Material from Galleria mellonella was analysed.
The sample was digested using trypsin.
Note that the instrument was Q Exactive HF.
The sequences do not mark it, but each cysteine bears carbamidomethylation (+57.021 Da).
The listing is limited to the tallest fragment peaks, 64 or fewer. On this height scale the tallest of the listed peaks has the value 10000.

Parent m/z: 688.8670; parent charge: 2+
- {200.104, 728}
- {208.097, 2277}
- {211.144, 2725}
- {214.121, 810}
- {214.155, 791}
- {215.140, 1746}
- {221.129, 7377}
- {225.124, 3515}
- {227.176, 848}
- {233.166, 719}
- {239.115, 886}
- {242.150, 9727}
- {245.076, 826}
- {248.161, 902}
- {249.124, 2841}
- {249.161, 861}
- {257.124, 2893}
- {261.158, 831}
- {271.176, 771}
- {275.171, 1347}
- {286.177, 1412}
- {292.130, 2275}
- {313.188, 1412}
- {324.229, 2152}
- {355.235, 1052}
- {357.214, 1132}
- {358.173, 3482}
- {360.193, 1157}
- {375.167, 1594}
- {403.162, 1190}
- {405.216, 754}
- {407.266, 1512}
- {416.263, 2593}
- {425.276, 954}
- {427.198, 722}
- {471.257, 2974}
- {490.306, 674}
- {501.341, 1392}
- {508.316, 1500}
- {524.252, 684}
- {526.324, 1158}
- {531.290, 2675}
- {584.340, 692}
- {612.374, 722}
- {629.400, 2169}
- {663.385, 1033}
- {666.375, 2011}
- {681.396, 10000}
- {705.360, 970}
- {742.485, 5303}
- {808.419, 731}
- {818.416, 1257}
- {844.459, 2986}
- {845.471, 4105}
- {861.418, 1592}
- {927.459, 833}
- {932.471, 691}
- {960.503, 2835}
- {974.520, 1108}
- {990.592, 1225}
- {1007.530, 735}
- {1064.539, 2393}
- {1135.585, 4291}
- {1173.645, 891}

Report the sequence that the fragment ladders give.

Given a precursor m/z of 688.8670 and a charge of 2+, the neutral mass equals 1375.719 Da.

Starting from water plus a proton (19.018), the y series reads from the C-terminus:
y2 257.124: +238.106 = a gap that could be H + T
y3 358.173: +101.049 = T
y4 471.257: +113.084 = L/I
y5 584.340: +113.083 = L/I
y6 681.396: +97.056 = P
y7 844.459: +163.063 = Y
y8 1007.530: +163.071 = Y
y9 1064.539: +57.009 = G
y10 1135.585: +71.046 = A
Last y ion to whole peptide (MH+): 241.14 = a gap that could be L/I + Q

For the b series, read from the N-terminus and start from a proton (1.007):
b2 242.150: +241.143 = a gap that could be L/I + Q
b3 313.188: +71.038 = A

What the steps support is <241.143>AGYYPLLT<238.106>; they leave the rest open. L stands for leucine or isoleucine, which have the same mass.

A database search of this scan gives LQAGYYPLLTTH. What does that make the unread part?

241.143: LQ, 241.143 by calculation
238.106: TH, 238.107 by calculation
Whole peptide: calculated 1375.714 Da, measured 1375.719.

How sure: 99%
Fragment ions:
214.155,a2
225.124,b2-NH3
239.115,y2-H2O
242.150,b2
257.124,y2
292.130,internal AGY
313.188,b3
324.229,internal PLL
358.173,y3
425.276,internal PLLT
471.257,y4
526.324,internal PLLTT
584.340,y5
663.385,y6-H2O
681.396,y6
844.459,y7
1007.530,y8
1064.539,y9
1135.585,y10